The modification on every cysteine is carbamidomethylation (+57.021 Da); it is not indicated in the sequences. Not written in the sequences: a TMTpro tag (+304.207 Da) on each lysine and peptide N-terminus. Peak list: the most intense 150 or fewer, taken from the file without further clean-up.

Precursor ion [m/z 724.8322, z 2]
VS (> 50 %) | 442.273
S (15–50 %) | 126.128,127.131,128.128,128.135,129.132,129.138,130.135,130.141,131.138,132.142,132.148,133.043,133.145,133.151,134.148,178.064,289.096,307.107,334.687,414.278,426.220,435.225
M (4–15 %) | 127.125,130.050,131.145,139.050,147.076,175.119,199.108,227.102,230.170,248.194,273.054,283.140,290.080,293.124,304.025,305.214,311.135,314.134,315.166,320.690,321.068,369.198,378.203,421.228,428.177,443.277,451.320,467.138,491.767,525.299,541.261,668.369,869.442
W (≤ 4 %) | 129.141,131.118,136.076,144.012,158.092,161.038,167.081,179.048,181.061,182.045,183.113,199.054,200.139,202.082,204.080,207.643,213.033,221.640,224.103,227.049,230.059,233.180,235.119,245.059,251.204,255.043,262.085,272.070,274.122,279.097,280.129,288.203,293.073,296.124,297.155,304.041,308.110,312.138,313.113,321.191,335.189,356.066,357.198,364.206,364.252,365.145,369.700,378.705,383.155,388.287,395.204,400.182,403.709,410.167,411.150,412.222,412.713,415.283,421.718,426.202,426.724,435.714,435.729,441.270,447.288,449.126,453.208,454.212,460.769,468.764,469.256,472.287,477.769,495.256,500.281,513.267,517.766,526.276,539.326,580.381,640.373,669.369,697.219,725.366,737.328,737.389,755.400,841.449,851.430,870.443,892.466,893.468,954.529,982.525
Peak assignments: y1 147.076, y2 307.107, y3 467.138, b1 442.273, b2 539.326, b3 668.369, b4 755.400, b4^2 378.203, b5 869.442, b5^2 435.225, b6 982.525, b6^2 491.767, y2-18 289.096, y2-17 290.080, y3-18 449.126, b4-18 737.389, b4-18^2 369.198, b5-18 851.430, b5-18^2 426.220, a1 414.278, a3 640.373, a5 841.449, a6 954.529, int PE-28 199.108, int SN 202.082, int PE 227.102, int LC 274.122, int CC-28 293.073, int PES-18 296.124, int SNL-18 297.155, int PES 314.134, int SNL 315.166, int CC 321.068, int PESN 428.177, int PESNL 541.261, immonium C(cam) 133.043, cleaved tag 305.214, reporter ion 126.128, reporter ion 127.125, reporter ion 127.131, reporter ion 128.128, reporter ion 128.135, reporter ion 129.132, reporter ion 129.138, reporter ion 129.141, reporter ion 130.135, reporter ion 130.141, reporter ion 131.138, reporter ion 131.145, reporter ion 132.142, reporter ion 132.148, reporter ion 133.145, reporter ion 133.151, reporter ion 134.148, y2 M+1 308.110, b4-18^2 M+1 369.700, b4^2 M+1 378.705, a1 M+1 415.283, b5-18^2 M+1 426.724, b5^2 M+1 435.729, b1 M+1 443.277, b3 M+1 669.369, b5 M+1 870.443
ID: HPESNLCCQ (prob. 0.99)
Modifications: only the fixed ones; Explained intensity: 73%; Backbone bonds with an ion: 8 of 8; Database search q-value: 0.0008; Specificity: one end was not made by the enzyme; Stretches of unproven order: none

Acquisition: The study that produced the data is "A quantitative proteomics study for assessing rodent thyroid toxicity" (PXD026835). Biological source: Rattus norvegicus. Conditions of this sample: strain: Wistar (RjHan:WI), male; material: liver; fraction: 2. Proteins were cut into peptides with trypsin. Data were collected with HCD fragmentation on Q Exactive HF.